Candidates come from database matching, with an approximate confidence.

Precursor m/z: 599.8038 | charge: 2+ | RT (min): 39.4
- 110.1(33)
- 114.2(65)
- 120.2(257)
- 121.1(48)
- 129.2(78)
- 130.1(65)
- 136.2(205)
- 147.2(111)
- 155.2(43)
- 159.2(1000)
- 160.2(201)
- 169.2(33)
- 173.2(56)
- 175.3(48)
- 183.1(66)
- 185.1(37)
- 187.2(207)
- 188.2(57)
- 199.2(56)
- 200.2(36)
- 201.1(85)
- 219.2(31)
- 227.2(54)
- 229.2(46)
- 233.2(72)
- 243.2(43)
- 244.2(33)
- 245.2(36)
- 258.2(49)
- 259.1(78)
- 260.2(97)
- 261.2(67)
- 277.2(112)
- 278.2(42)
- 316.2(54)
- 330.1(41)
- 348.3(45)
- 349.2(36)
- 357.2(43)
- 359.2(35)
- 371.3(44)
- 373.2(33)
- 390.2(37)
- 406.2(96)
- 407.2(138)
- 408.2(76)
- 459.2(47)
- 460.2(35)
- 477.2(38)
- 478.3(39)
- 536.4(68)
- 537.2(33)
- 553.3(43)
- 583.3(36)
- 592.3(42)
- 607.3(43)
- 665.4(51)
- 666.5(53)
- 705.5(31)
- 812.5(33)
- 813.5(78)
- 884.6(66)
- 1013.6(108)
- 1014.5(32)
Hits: {"SVEAFEEFIK": "99%"}
Mods: none | Monoisotopic mass: 1197.5918 Da | Error: +1.1 ppm | Explained intensity: 40% | Bonds covered: 7 of 9 | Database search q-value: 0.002 | Order taken from the database: S1-V2, E7-F8
Matched peaks: 147.2 y1; 260.2 y2; 536.4 y4; 665.4 y5; 812.5 y6; 187.2 b2; 316.2 b3; 129.2 y1-H2O; 169.2 b2-H2O; 159.2 a2; 359.2 a4; 120.2 Imm-F; 537.2 y4 13C

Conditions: Origin (species): Apis mellifera. Sample details: material: hemocytes; extract: cell-surface tryptic shaving peptides. The protease here was trypsin. Acquisition details: instrument Orbitrap Exploris 240, fragmentation HCD. Fragment masses are of low resolution, good to about 0.5 m/z.